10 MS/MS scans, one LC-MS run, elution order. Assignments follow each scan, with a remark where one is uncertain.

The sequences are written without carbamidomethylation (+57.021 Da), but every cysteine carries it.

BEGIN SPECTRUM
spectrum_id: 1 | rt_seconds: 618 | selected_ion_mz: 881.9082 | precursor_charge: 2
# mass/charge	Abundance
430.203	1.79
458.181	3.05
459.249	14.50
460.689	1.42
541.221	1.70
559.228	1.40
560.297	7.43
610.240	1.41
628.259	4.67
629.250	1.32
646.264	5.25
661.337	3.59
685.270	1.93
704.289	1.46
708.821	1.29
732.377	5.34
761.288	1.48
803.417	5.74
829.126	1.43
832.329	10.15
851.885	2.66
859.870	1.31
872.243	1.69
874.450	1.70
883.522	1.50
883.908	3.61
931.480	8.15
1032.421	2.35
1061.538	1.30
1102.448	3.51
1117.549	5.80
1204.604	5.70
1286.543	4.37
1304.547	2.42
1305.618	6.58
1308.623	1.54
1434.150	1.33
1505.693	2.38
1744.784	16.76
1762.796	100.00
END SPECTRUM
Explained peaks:
459.249: y5
560.297: y6 +T
661.337: y7 +T
732.377: y8 +A
803.417: y9 +A
874.450: y10 +A
931.480: y11 +G
1117.549: y13 +GE
1305.618: y15 +TS
1505.693: y17 +AE
458.181: b5
559.228: b6 +T
646.264: b7 +S
832.329: b9 +GE
1102.448: b13
1304.547: b15 +TT
708.821: y16-H2O++
541.221: b6-H2O
628.259: b7-H2O
685.270: b8-H2O
1286.543: b15-H2O
1762.796: parent
Best candidate: GAEAETSGEGAAATTPAGSK
Confidence in the match: near certain, 99%
Could also be: none close

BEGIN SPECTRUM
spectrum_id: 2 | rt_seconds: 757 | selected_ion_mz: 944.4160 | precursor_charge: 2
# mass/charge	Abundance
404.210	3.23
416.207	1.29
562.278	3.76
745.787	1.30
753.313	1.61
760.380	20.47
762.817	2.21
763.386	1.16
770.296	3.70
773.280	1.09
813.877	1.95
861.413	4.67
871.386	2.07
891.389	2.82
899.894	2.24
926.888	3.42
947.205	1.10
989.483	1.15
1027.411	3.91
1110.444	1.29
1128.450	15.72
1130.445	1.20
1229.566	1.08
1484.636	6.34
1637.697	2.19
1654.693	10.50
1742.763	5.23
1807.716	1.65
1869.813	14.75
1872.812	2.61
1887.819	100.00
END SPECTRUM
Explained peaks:
404.210: y5
562.278: y7 +GT
760.380: y9 +PT
989.483: y11 +QT
770.296: b7
1027.411: b9 +EQ
1128.450: b10 +T
1484.636: b14
871.386: b17++ +GLS
899.894: b18++ +G
1229.566: y13-H2O
1110.444: b10-H2O
762.817: b15-NH3++
1637.697: b16-NH3
891.389: b18-NH3++
1887.819: parent
Best candidate: SHSQSNEEQTPTGTGLSGA
Confidence in the match: very likely, 90%
Could also be: none close

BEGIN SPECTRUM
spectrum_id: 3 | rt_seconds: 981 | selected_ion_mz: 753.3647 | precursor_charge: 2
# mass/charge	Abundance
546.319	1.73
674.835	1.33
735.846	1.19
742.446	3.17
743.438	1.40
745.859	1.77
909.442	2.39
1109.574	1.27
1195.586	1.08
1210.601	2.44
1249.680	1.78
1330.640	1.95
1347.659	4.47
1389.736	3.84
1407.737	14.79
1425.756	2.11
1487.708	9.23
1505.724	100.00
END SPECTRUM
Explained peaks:
546.319: y6
742.446: y8 +PV
909.442: y9 +S(ph)
1109.574: y11 +TV
1210.601: y12 +T
1347.659: y13 +H
1249.680: y13-H3PO4
1330.640: y13-NH3
1505.724: parent
Best candidate: ASHTTVS(ph)PVGGLTAK
Confidence in the match: very likely, 85%
Could also be: none close

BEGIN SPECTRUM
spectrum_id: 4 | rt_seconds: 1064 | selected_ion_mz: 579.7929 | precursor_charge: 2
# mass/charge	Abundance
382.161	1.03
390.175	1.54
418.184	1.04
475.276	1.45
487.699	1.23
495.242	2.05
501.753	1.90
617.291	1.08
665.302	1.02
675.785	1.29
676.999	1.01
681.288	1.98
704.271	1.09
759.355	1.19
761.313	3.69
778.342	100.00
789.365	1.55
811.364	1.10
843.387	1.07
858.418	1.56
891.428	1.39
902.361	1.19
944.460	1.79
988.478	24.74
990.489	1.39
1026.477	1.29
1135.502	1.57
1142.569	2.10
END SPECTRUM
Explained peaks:
681.288: y5
778.342: y6 +P
891.428: y7 +I
988.478: y8 +P
761.313: y6-NH3
Best candidate: AVPIPNNYDR
Confidence in the match: likely, 80%
Could also be: none close

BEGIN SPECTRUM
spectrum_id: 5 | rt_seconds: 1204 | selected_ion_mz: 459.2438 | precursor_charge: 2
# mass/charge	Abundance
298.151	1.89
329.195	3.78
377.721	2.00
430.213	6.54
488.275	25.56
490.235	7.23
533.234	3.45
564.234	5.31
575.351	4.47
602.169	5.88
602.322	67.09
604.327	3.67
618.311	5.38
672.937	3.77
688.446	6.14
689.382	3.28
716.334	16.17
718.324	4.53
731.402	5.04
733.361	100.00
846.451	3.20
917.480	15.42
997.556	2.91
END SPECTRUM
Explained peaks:
488.275: y4
602.322: y5 +N
733.361: y6 +M
846.451: y7 +L
430.213: b4
716.334: y6-NH3
298.151: b3-H2O
917.480: parent
Best candidate: ALMNLAER
Confidence in the match: near certain, 99%
Could also be: none close

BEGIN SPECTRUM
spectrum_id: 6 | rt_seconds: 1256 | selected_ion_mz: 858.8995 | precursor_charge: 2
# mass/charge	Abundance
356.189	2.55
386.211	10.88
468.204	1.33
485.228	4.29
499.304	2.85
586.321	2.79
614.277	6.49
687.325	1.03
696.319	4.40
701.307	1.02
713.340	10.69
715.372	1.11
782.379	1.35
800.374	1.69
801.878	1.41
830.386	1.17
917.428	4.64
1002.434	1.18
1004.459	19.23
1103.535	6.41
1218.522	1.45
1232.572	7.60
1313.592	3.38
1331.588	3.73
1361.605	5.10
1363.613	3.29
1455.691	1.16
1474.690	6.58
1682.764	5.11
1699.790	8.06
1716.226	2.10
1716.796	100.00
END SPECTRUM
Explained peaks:
386.211: y3 +PNR
499.304: y4 +L
586.321: y5 +S
715.372: y6 +E
830.386: y7 +D
917.428: y8 +S
1004.459: y9 +S
1103.535: y10 +V
1232.572: y11 +E
1361.605: y12 +E
1474.690: y13 +L
801.878: y14++ +Q
356.189: b3 +NQL
485.228: b4 +E
614.277: b5 +E
713.340: b6 +V
800.374: b7 +S
1002.434: b9 +SD
1218.522: b11 +ES
1331.588: b12 +L
468.204: b4-NH3
696.319: b6-NH3
782.379: b7-H2O
1313.592: b12-H2O
1716.796: parent
Best candidate: NQLEEVSSDESLPNR
Confidence in the match: near certain, 99%
Could also be: none close

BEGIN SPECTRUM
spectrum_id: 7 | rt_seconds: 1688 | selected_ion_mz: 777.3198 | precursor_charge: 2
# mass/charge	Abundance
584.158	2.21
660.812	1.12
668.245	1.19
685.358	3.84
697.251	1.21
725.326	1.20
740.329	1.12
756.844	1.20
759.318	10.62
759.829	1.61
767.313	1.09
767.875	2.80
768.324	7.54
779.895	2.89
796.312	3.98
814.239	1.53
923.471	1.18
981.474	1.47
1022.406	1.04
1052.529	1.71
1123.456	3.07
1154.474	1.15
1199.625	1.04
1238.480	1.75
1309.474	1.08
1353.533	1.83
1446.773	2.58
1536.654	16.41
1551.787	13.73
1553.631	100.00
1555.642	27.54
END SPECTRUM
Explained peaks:
1123.456: y10
1238.480: y11 +D
1353.533: y12 +D
668.245: y12-H2O++
768.324: parent-H2O++
1553.631: parent
Best candidate: SIDDVIVPEGDDAR plus an iron(III) ion in place of three protons (+52.911 Da), site not determined
Confidence in the match: toss-up, 40%
Could also be: none close

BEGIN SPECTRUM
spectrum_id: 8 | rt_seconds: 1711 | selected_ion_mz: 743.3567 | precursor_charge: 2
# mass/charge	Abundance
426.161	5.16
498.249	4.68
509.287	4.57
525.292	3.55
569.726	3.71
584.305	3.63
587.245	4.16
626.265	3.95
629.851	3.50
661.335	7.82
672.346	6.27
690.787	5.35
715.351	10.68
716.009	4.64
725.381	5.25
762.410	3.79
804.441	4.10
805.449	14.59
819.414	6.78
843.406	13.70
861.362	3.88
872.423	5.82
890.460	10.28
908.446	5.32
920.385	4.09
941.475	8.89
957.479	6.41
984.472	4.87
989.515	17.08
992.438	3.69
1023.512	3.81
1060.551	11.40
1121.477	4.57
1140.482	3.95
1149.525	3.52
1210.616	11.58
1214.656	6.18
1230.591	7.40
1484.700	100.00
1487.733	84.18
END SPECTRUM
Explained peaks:
804.441: y8
989.515: y10 +GQ
1060.551: y11 +A
426.161: b3 +YDF
1121.477: b11-H2O
Best candidate: YDFAGQSAGELSIK
Confidence in the match: toss-up, 60%
Could also be: none close

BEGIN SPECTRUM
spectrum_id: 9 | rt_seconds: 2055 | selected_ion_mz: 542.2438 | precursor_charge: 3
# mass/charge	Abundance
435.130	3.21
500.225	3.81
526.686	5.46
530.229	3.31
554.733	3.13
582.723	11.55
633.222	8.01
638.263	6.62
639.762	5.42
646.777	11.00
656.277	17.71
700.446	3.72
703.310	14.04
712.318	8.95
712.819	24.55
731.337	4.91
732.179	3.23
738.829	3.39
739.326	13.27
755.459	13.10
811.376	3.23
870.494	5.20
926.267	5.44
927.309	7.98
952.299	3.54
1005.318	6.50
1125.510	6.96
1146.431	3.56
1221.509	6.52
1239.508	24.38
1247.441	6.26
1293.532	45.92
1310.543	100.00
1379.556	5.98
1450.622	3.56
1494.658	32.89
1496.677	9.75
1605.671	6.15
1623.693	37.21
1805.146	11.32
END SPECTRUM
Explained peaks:
755.459: y7
870.494: y8 +D
656.277: y11++ +SWD(fe)
712.819: y12++ +L
927.309: b8
1293.532: y11-H2O
1494.658: y13-NH3
Best candidate: LSLSWDDGAPVRQK + an iron(III) ion in place of three protons (+52.911 Da) (site open)
Confidence in the match: toss-up, 40%
Could also be: none close

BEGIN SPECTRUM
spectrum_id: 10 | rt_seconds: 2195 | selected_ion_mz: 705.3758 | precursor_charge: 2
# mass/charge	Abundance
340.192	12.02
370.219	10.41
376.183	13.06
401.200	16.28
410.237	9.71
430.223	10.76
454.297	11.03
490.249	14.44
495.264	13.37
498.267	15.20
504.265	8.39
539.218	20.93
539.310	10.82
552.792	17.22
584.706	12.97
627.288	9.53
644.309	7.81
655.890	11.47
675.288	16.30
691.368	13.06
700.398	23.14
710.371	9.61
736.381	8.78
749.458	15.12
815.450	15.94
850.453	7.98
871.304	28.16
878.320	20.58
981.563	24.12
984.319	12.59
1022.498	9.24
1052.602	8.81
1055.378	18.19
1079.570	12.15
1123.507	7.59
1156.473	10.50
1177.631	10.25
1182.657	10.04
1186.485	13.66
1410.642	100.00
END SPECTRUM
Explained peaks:
504.265: y5
700.398: y7 +PV
981.563: y10 +PLA
1052.602: y11 +A
710.371: b7
1177.631: b12
Best candidate: VEEAPLAPVTAVVD
Confidence in the match: very likely, 85%
Could also be: none close

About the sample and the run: Taxonomy: Periconia digitata. Sample details: strain: Y3 (CNCM I-4278); material: mycelium. The proteins were cleaved with trypsin. MS instrument: timsTOF Pro.